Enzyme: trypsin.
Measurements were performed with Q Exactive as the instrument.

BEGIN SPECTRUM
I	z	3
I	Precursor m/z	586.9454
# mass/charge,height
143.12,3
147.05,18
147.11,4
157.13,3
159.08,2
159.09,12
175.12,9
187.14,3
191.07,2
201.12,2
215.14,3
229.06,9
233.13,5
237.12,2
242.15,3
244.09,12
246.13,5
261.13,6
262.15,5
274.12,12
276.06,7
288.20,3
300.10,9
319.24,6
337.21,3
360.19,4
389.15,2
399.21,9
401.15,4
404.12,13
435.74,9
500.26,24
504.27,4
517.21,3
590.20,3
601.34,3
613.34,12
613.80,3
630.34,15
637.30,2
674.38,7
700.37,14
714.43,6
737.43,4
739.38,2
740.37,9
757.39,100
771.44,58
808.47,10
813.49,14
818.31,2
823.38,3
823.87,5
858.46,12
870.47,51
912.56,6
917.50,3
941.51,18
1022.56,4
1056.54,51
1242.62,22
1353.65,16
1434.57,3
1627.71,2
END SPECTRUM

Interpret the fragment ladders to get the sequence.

Since the precursor at m/z 586.9454 has charge 3+, its neutral mass is 1757.814 Da.

y series, C-terminal residue first, counted from water plus a proton (19.018):
y1 175.12: +156.10 = R
y2 262.15: +87.03 = S
y3 399.21: +137.06 = H
y4 500.26: +101.05 = T
y5 613.34: +113.08 = L/I
y6 700.37: +87.03 = S
y7 757.39: +57.02 = G
y8 870.47: +113.08 = L/I
y9 941.51: +71.04 = A
y10 1056.54: +115.03 = D
y11 1242.62: +186.08 = W
What is left from the last y ion to MH+: 516.20 = unidentified residues

b series from the N-terminal end, starting value H+ (1.007):
b2 274.12: +273.11 = possibly C(+57.02) + L/I, or S + W (order not shown)
b3 389.15: +115.03 = D
b4 517.21: +128.06 = Q
b6 818.31: +301.10 = possibly D + W (order not shown)

These steps get as far as [gap 273.11]DQWDALGSLTHSR, leaving the gaps open. Leu and Ile weigh the same, so both are written L.

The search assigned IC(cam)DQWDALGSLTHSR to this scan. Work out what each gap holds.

The gap of 273.11 is IC(cam), calculated 273.115.
Whole peptide: calculated 1757.816 Da, measured 1757.814.

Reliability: high
Peaks accounted for:
imm. W 159.09
y1 175.12
int. LT-CO 187.14
int. SL 201.12
int. LT 215.14
int. ALG 242.15
int. DQ 244.09
a2 246.13
y2 262.15
b2 274.12
int. C(cam)D 276.06
b3 389.15
y3 399.21
int. C(cam)DQ 404.12
y8^2 435.74
y4 500.26
b4 517.21
int. C(cam)DQW 590.20
y5 613.34
y6 700.37
y7-H2O 739.38
y7-NH3 740.37
y7 757.39
b6 818.31
y14^2 823.38
y8 870.47
y9 941.51
y10 1056.54
y11 1242.62
y12-NH3 1353.65
y14-H2O 1627.71